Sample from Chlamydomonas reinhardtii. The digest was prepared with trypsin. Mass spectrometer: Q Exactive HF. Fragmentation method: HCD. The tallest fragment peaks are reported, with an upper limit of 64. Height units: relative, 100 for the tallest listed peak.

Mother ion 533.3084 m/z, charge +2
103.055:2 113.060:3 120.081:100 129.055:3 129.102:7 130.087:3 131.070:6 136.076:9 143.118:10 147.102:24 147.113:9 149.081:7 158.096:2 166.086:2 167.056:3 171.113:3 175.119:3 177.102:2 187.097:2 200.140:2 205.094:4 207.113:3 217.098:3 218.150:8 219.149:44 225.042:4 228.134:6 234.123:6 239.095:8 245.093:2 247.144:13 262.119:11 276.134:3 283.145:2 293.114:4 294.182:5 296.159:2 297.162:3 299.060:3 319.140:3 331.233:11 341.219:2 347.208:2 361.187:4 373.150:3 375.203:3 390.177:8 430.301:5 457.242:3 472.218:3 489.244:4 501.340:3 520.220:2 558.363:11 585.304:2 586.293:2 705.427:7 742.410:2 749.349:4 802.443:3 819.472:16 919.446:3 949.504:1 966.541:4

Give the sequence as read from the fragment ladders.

Precursor m/z 533.3084 at 2+ works out to 1064.602 Da neutral mass.

y ladder from the C-terminus, baseline water + proton = 19.018:
y1 147.113: +128.095 = K
y2 218.150: +71.037 = A
y3 331.233: +113.083 = L/I
y4 430.301: +99.068 = V
y5 501.340: +71.039 = A
y6 558.363: +57.023 = G
y7 705.427: +147.064 = F
y8 819.472: +114.045 = N
y9 966.541: +147.069 = F
Going from the last y ion to the whole peptide (MH+): 99.07 = V

b ladder, starting at 1.007 for a proton, read from the N-terminus:
b2 247.144: +246.137 = possibly F + V (order not shown)
b3 361.187: +114.043 = N

The match is VFNFGAVLAK (calculated mass 1064.602 Da). Note that the steps do not separate L from I.

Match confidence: secure
Labelled peaks:
| m/z | ion |
|---|---|
| 147.11 | y1 |
| 218.15 | y2 |
| 331.23 | y3 |
| 430.30 | y4 |
| 501.34 | y5 |
| 558.36 | y6 |
| 705.43 | y7 |
| 819.47 | y8 |
| 966.54 | y9 |
| 247.14 | b2 |
| 361.19 | b3 |
| 129.10 | y1-H2O |
| 130.09 | y1-NH3 |
| 200.14 | y2-H2O |
| 802.44 | y8-NH3 |
| 219.15 | a2 |
| 143.12 | internal AV-CO |
| 171.11 | internal AV |
| 228.13 | internal GAV |
| 234.12 | internal FN-CO |
| 262.12 | internal FN |
| 276.13 | internal FGA |
| 319.14 | internal NFG |
| 341.22 | internal GAVL |
| 375.20 | internal FGAV |
| 390.18 | internal NFGA |
| 120.08 | imm. F |